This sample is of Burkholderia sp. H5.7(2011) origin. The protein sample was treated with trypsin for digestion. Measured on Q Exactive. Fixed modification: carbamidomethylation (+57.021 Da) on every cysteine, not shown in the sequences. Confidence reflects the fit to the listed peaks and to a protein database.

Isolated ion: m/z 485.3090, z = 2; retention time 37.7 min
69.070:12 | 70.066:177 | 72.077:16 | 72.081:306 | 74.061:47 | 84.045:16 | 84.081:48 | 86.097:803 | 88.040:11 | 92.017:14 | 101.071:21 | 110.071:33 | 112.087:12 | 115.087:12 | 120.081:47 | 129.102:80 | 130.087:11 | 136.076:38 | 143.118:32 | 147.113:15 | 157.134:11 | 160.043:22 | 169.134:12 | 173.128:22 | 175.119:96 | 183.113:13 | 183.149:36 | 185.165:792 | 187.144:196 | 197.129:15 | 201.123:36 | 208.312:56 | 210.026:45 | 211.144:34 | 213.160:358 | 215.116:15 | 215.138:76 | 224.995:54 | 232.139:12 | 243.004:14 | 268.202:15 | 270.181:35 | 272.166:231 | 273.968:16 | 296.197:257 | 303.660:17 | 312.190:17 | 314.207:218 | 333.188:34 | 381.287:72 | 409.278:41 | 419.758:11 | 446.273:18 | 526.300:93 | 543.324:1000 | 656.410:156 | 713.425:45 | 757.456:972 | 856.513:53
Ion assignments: y5 (543.324); y7 (757.456); immonium L/I (86.097); a2 (185.165); b2 (213.160); immonium V (72.081); b3-H2O (296.197); y5^2+ (272.166); b3 (314.207); int TL-CO (187.144); immonium P (70.066); y6 (656.410); y1 (175.119); y5-NH3 (526.300); int TL (215.138); immonium T (74.061); b4-H2O (409.278); int VT (201.123); int LP-CO (183.149); y3 (333.188); int LP (211.144); int VT-CO (173.128); y4 (446.273); int TLP (312.190); int TL-H2O (197.129); y2-NH3 (215.116); int VT-H2O (183.113); y2 (232.139); immonium R-NH3 (112.087); y8-H2O^2+ (419.758)
Suggested sequence: LVTLPLTGR (0.99)
PTMs: none
Elemental formula: C44H80N12O12
Error: +1.6 ppm
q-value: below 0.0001
Neutral mass: 968.603 Da